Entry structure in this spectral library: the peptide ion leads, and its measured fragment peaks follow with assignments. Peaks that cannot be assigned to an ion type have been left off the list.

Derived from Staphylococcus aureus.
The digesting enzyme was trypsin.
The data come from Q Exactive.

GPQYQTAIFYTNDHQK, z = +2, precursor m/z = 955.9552
226.118,55% [int PQ]
283.139,66% [b3]
412.231,57% [y3]
418.208,50% [a4]
446.205,27% [b4]
742.348,61% [y6]
746.347,41% [b7]
905.411,54% [y7]
1052.479,100% [y8]
1165.568,63% [y9]
1236.598,54% [y10]
1320.627,38% [y11-NH3]
1337.648,80% [y11]
1465.713,55% [y12]
Confidence in the match: near certain, 99%

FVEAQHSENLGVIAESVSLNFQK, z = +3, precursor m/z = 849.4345
375.202,4% [int LNF]
422.239,11% [y3]
519.257,4% [y4-NH3]
521.733,6% [b9^2]
536.281,22% [y4]
578.275,6% [b10^2]
649.365,15% [y5]
719.372,8% [y6-NH3]
736.397,66% [y6]
799.374,9% [b7]
835.465,35% [y7]
905.470,5% [y8-NH3]
922.498,52% [y8]
928.414,9% [b8]
1033.528,7% [y9-H2O]
1042.455,22% [b9]
1051.539,58% [y9]
1104.569,7% [y10-H2O]
1122.577,60% [y10]
1127.549,4% [b21-H2O^2]
1155.545,19% [b10]
1194.554,5% [b11-H2O]
1195.536,16% [b11-NH3]
1212.562,100% [b11]
1235.659,33% [y11]
1283.632,22% [a12]
1294.602,7% [b12-NH3]
1311.630,93% [b12]
1391.752,7% [y13]
1424.710,14% [b13]
Confidence in the match: near certain, 99%